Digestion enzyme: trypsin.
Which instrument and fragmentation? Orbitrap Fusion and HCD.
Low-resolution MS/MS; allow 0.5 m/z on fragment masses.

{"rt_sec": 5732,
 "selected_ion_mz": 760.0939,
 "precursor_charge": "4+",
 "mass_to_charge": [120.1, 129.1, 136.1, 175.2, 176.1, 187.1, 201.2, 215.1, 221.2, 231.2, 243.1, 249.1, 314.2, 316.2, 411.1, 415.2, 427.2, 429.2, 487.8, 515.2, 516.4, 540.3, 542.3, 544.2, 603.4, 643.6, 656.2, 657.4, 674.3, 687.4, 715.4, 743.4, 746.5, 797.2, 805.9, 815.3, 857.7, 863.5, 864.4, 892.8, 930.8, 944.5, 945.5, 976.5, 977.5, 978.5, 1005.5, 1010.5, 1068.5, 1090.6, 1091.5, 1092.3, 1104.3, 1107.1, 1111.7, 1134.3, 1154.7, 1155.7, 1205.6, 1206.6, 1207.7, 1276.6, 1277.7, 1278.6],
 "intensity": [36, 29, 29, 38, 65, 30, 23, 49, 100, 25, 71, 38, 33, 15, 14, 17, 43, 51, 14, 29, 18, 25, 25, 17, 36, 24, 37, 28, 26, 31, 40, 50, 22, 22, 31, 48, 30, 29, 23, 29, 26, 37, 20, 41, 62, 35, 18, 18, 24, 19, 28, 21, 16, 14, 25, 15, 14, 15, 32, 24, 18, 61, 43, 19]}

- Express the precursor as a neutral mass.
  Neutral mass = 4 × (m/z − 1.00728) = 3036.346 Da.

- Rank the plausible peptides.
  FTLDCTHPVEDGIM(ox)DAANFEQFLHDR
Probability correct: 98%

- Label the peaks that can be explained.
  a2 221.2
y10 1276.6
y6 815.3
y3 427.2
y10 M+1 1277.7
b2 249.1
y1 175.2
y7 944.5
imm(F) 120.1
y9++ 603.4
y9 1205.6
y5 687.4
y23+++ 892.8
y8 1091.5
y11++ 674.3
y4 540.3
b2-H2O 231.2
y9 M+1 1206.6
y8 M+1 1092.3
y7 M+1 945.5

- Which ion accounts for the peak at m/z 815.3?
  m/z: 815.3 | Ion: y6 | Description: the last 6 residues (QFLHDR), charge 1+

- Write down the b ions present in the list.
  b2.

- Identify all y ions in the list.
  y1, y3, y4, y5, y6, y7, y8, y9, y10, y11 and y23.